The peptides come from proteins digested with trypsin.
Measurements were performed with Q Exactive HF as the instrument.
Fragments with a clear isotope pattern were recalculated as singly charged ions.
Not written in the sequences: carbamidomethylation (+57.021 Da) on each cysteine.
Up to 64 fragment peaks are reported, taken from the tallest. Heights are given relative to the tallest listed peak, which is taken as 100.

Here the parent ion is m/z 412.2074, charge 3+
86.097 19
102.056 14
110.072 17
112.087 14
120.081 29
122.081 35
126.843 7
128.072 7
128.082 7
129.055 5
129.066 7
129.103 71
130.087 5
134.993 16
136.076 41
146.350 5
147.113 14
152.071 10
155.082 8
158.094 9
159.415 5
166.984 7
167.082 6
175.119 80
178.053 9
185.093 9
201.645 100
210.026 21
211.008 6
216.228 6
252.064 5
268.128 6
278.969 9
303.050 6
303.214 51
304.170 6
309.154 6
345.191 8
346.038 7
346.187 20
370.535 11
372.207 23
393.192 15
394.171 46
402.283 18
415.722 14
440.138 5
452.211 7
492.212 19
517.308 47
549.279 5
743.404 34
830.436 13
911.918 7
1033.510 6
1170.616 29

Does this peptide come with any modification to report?
Yes, report oxidation on M1.

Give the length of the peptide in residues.
The peptide has 10 residues.

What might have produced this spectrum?
M(+15.99)EKSPEDVKR (99%)

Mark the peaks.
ion	m/z
immonium E	102.06
immonium R-NH3	112.09
y1-NH3	158.09
internal SP-H2O	167.08
y1	175.12
internal SP	185.09
y3++	201.65
y2	303.21
y6++	372.21
y3	402.28
y7++	415.72
b4	492.21
y4	517.31
y6	743.40
y7	830.44

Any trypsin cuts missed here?
Missed after K3 and K9; count 2.

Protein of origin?
Translation initiation factor RLI1 (RLI1, Q03195, Saccharomyces cerevisiae), residues 195 to 204.

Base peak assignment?
The peak at m/z 201.645 comes from y3++, that is, the last 3 residues (VKR), charge 2+.